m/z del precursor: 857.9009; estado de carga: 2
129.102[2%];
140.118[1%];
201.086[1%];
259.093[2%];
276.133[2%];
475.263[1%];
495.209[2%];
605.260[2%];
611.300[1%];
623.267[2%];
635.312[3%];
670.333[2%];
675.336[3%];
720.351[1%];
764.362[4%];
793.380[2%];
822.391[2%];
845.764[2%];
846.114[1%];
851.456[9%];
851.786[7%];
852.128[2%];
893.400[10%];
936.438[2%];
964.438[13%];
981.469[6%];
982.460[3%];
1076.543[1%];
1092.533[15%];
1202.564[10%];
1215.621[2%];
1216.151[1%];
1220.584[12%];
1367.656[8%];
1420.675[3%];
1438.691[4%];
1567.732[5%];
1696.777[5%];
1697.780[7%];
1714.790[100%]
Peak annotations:
259.09  y_2-H2O
475.26  int. AKQF
495.21  y_4
605.26  y_5-H2O
623.27  y_5
635.31  b_5
675.34  b_11-H2O(2+)
764.36  b_6
822.39  y_7
893.40  b_7
936.44  a_8
964.44  b_8
1092.53  b_9
1202.56  b_10-H2O
1220.58  b_10
1367.66  b_11
1420.68  b_12-H2O
1438.69  b_12
1567.73  b_13
1714.79  prec
Proposed sequence: RDVTYEEAKQFAEE
Estimated probability: 99%
Also possible: none close
Calculated mass: 1713.7846 Da
Protein's organism: Homo sapiens
Precursor neutral mass: 1713.787 Da
Order not shown by the fragments: R1-Y5

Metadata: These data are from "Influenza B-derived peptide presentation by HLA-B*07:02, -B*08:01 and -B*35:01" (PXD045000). The analysed material came from Homo sapiens. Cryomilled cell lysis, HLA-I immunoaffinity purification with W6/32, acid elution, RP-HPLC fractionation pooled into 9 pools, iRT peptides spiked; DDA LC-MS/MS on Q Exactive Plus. The sample: strain: C1R.B*07:02; material: B-lymphoblastoid cells; genotype: transfected with HLA-B*07:02; treatment: uninfected; extract: HLA class I peptides immunopurified with W6/32 antibody; fraction: pool 4. No protease step here; the peptides were measured undigested.